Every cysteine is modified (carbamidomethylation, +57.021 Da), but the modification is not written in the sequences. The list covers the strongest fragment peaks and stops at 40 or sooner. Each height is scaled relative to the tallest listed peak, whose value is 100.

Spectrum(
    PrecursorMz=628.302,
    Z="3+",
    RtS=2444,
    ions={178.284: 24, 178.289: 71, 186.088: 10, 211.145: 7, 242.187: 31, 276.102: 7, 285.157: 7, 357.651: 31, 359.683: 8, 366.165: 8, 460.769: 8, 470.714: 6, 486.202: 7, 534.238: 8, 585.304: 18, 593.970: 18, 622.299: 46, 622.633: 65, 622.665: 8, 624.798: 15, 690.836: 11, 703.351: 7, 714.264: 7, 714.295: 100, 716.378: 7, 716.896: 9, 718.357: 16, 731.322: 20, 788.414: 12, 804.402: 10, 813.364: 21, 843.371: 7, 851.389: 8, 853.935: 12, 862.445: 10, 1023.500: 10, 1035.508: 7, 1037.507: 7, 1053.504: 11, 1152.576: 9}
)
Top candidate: [Gln->pyro-Glu]-QM[Oxidation]QVGGKDPLVPEENDK
Conf.: probable, 90%
Modified residues: cyclisation to pyroglutamate on the N-terminus and oxidation on M2; Elemental formula: C79H127N21O30S; Calculated monoisotopic mass: 1881.8778 Da; Source protein: DNA-directed RNA polymerase subunit omega (rpoZ, P0A802); Location: 29-45; Taxon: Escherichia coli
Assignments: 211.145 = internal PL; 276.102 = internal M[Oxidation]Q; 285.157 = internal QVG; 357.651 = y6-NH3++; 366.165 = y6++; 470.714 = b9++; 486.202 = b4; 622.299 = p-H2O+++; 622.633 = p-NH3+++; 690.836 = y13-NH3++; 714.295 = y6-NH3; 731.322 = y6; 804.402 = y15-NH3++; 813.364 = y7-NH3; 843.371 = b8; 1023.500 = y9-NH3; 1053.504 = b10; 1152.576 = b11

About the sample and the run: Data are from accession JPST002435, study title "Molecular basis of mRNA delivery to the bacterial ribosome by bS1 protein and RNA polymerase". Sample source (organism): Escherichia coli. Whole-cell cross-linking of E. coli, RpoB pull-down, digestion, peptide size-exclusion chromatography fractionation; LC-MS/MS on Orbitrap Fusion Lumos. Conditions of this sample: fraction: peptide SEC fraction 9. Protease used: trypsin. MS2 spectra: HCD, acquired on Orbitrap Fusion Lumos.